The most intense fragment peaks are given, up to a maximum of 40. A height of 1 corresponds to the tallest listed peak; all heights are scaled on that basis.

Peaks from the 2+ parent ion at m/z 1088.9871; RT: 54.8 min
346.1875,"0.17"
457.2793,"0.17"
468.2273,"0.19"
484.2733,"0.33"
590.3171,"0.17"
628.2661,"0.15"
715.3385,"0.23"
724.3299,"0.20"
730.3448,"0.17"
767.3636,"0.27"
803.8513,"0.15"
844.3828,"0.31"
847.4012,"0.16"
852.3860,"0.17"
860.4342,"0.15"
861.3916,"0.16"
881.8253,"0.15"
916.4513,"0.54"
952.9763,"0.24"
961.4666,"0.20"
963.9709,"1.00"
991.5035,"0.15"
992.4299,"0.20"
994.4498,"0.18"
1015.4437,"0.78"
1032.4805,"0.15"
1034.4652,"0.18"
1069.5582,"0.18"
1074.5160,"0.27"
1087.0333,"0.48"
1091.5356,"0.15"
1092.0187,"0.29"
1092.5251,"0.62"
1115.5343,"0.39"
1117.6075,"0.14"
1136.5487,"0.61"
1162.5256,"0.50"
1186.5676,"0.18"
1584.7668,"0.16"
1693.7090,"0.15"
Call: AGLELMDMMAVYQEGAYER [90%]
Calculated monoisotopic mass: 2175.9639 Da; Mass error: -2.0 ppm; Measured neutral mass: 2175.960 Da
Labelled peaks: 724.3299 [y6]; 852.3860 [y7]; 1015.4437 [y8]; 1693.7090 [y14]; 484.2733 [b5]; 730.3448 [b7]; 861.3916 [b8]; 992.4299 [b9]; 1162.5256 [b11]

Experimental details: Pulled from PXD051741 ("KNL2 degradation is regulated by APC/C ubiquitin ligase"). Species sampled: Arabidopsis thaliana. Sample details: extract: IgG bead affinity purification, in-gel tryptic digest. Protease used: trypsin. Source instrument: maXis.